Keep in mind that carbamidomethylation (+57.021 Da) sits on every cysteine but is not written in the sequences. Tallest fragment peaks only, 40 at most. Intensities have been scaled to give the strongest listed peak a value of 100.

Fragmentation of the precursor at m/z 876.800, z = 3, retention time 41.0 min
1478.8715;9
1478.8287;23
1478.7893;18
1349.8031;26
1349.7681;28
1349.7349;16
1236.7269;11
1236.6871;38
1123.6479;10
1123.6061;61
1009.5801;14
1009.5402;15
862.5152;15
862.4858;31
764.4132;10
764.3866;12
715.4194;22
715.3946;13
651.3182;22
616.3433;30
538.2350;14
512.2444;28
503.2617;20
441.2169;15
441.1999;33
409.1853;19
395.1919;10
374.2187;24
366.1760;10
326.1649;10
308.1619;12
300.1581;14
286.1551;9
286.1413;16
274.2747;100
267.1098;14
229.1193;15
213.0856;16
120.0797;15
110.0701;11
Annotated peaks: 374.2187 [y3], 503.2617 [y4], 616.3433 [y5], 715.4194 [y6], 862.4858 [y7], 1009.5402 [y8], 1123.6061 [y9], 1236.6871 [y10], 1349.7681 [y11], 1478.7893 [y12], 286.1551 [y2-NH3], 300.1581 [y5-NH3 2+], 213.0856 [b2-H2O], 441.1999 [b4-H2O], 512.2444 [b5-H2O], 229.1193 [internal-LD], 267.1098 [internal-HE], 286.1413 [internal-DAV], 409.1853 [internal-GDVH], 110.0701 [immonium H], 120.0797 [immonium F]
Proposed peptide: ETLDAVIGDVHELINFFVIEAQR, 0.90
Molecular formula: C119H186N30O37
Theoretical neutral mass: 2627.3595 Da
Matched intensity: 58%
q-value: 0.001
Neutral mass: 2627.378 Da
Residues the ladder does not order: E1-H11, A21-R23

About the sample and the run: The digest was prepared with trypsin.